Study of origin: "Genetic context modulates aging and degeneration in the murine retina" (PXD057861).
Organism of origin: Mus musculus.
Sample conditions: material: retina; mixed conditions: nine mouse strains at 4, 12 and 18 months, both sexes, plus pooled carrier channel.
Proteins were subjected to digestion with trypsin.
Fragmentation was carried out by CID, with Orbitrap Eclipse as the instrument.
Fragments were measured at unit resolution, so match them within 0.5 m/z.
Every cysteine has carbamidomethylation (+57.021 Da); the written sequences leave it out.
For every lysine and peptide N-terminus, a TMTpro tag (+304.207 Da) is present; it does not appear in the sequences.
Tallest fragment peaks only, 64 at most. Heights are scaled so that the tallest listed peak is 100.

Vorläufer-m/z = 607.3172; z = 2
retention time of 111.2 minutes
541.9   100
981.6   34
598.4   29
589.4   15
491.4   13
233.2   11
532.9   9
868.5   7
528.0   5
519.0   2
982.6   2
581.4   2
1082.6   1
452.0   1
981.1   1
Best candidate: FEDGDLTL (0.99)
Modifications: only the fixed ones
Calculated monoisotopic mass: 1212.6199 Da
Intensity explained: 37%
Backbone bonds with an ion: 4 of 7
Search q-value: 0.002
Observed mass: 1212.620 Da
Assigned peaks: y2 (233.2), b2 (581.4), precursor-H2O^2 (598.4), b5 (868.5), b6 (981.6), b6 13C (982.6), b7 (1082.6)